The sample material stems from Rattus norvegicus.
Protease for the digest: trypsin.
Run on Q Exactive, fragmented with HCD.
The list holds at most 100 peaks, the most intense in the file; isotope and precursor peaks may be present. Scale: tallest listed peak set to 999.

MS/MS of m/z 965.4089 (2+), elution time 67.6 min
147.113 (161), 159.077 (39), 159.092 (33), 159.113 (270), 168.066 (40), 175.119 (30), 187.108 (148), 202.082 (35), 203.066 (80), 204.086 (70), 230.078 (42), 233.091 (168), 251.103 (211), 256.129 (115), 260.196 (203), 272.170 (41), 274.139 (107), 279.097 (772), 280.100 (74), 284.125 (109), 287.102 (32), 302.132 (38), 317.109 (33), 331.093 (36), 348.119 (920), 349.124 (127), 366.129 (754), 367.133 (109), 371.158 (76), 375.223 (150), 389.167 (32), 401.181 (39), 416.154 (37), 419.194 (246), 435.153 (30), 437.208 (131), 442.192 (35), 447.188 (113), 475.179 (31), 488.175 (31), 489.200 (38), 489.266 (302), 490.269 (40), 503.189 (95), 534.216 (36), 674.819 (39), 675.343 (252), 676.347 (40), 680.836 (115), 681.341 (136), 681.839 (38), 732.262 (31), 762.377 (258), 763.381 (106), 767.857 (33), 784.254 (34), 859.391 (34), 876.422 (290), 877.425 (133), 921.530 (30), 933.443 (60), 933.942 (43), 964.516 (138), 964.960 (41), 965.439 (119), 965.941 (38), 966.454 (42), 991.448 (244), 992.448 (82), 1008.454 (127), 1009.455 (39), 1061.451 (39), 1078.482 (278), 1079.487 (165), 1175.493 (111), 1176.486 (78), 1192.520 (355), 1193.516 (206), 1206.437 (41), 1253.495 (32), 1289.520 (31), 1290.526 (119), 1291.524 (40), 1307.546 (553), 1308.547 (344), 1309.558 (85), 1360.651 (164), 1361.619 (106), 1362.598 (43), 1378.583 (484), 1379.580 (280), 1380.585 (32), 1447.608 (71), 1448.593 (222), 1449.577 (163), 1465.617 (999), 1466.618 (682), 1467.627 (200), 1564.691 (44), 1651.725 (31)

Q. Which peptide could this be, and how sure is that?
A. YDSVSADNSDNSWNDIK
Match confidence: almost certain

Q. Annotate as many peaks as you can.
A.
147.113: y1+
159.077: int(SA)
159.092: imm. W
159.113: int(SV-CO)
187.108: int(SV)
202.082: int(NS)
203.066: int(DS)
230.078: int(DN)
251.103: a2+
256.129: int(SVS-H2O)
260.196: y2+
274.139: int(SVS)
279.097: b2+
280.100: b2+ isotope
284.125: int(DSV-H2O)
302.132: int(DSV)
317.109: int(DNS)
348.119: b3-H2O+
349.124: b3-H2O+ isotope
366.129: b3+
367.133: b3+ isotope
375.223: y3+
389.167: int(DSVS)
416.154: int(WND)
447.188: b4-H2O+
489.266: y4+
490.269: y4+ isotope
503.189: int(DNSW)
534.216: b5-H2O+
675.343: y5+
676.347: y5+ isotope
762.377: y6+
763.381: y6+ isotope
859.391: y7-NH3+
876.422: y7+
877.425: y7+ isotope
991.448: y8+
992.448: y8+ isotope
1061.451: y9-NH3+
1078.482: y9+
1079.487: y9+ isotope
1175.493: y10-NH3+
1176.486: y10-NH3+ isotope
1192.520: y10+
1193.516: y10+ isotope
1290.526: y11-NH3+
1291.524: y11-NH3+ isotope
1307.546: y11+
1308.547: y11+ isotope
1309.558: y11+ 2nd isotope
1378.583: y12+
1379.580: y12+ isotope
1380.585: y12+ 2nd isotope
1447.608: y13-H2O+
1448.593: y13-NH3+
1465.617: y13+
1466.618: y13+ isotope
1467.627: y13+ 2nd isotope
1564.691: y14+
1651.725: y15+

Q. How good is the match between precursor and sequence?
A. The mass error is +0.4 ppm, as the calculated m/z is 965.4085.

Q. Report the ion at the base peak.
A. The peak at m/z 1465.617 comes from y13+, that is, the last 13 residues (SADNSDNSWNDIK), charge 1+.